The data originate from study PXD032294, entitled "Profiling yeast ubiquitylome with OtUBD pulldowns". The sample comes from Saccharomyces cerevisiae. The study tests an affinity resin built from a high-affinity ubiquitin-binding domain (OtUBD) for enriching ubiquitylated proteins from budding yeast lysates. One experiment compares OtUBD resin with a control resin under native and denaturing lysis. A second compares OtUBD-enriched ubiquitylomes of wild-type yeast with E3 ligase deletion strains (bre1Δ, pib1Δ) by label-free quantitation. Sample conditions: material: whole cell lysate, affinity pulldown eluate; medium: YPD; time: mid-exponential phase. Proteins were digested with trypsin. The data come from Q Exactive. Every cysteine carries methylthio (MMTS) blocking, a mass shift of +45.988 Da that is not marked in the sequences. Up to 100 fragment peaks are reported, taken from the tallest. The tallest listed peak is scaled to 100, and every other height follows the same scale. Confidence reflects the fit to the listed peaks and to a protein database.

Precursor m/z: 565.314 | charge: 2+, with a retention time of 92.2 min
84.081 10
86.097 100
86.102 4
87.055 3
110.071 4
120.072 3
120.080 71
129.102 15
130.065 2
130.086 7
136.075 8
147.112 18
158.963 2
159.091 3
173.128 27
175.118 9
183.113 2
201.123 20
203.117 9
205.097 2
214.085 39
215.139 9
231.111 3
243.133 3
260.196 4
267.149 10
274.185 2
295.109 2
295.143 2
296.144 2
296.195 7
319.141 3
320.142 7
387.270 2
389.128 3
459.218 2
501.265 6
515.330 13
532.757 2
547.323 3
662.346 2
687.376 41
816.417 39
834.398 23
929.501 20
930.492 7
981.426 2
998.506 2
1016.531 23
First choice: ISLEGDQLVR
Match probability: 99%
Competing matches: none
Molecular formula: C48H84N14O17
Calculated monoisotopic mass: 1128.6139 Da
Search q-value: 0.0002
Organism: Saccharomyces cerevisiae
Precursor neutral mass: 1128.613 Da
Order not shown by the fragments: G5-D6
Annotated peaks: 175.12 [y_1+] | 274.19 [y_2+] | 387.27 [y_3+] | 515.33 [y_4+] | 687.38 [y_6+] | 816.42 [y_7+] | 929.50 [y_8+] | 1016.53 [y_9+] | 201.12 [b_2+] | 183.11 [b_2-H2O+] | 296.20 [b_3-H2O+] | 173.13 [a_2+] | 215.14 [LE-CO internal] | 243.13 [LE internal] | 86.10 [L/I immonium]